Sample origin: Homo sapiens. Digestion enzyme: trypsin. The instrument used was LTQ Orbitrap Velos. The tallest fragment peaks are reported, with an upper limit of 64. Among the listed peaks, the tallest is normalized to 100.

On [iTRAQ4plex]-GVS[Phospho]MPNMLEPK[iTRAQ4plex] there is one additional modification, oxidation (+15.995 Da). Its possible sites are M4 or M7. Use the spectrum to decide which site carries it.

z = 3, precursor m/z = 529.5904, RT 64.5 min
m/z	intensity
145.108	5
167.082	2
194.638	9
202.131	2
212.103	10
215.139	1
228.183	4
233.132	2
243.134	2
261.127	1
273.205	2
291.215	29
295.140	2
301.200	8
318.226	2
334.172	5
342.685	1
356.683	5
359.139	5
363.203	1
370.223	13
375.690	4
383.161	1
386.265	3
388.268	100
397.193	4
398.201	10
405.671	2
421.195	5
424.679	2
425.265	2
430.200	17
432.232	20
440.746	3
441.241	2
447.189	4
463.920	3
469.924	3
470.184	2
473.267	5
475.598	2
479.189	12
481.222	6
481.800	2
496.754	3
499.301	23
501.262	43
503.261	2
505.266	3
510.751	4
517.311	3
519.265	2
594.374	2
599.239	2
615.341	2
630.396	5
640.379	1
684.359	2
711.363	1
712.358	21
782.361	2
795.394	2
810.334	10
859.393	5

Supporting ion data: b4+ at 599.239 and b6+ at 810.334. Fit: M7, not M4. M7 carries the modification: [iTRAQ4plex]-GVS[Phospho]MPNM[Oxidation]LEPK[iTRAQ4plex].

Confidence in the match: 0.99
Marked peaks: 291.22 [y1+], 388.27 [y2+], 194.64 [y2++], 517.31 [y3+], 630.40 [y4+], 202.13 [b1+], 301.20 [b2+], 599.24 [b4+], 810.33 [b6+], 499.30 [y3-H2O+], 370.22 [b3-H3PO4+], 501.26 [b4-H3PO4+], 712.36 [b6-H3PO4+], 859.39 [b7-H3PO4+], 273.21 [a2+], 212.10 [int(PN)], 215.14 [int(LE-CO)], 233.13 [int(M[Oxidation]L-CO)], 243.13 [int(LE)], 261.13 [int(M[Oxidation]L)], 359.14 [int(PNM[Oxidation])], 145.11 [intact tag]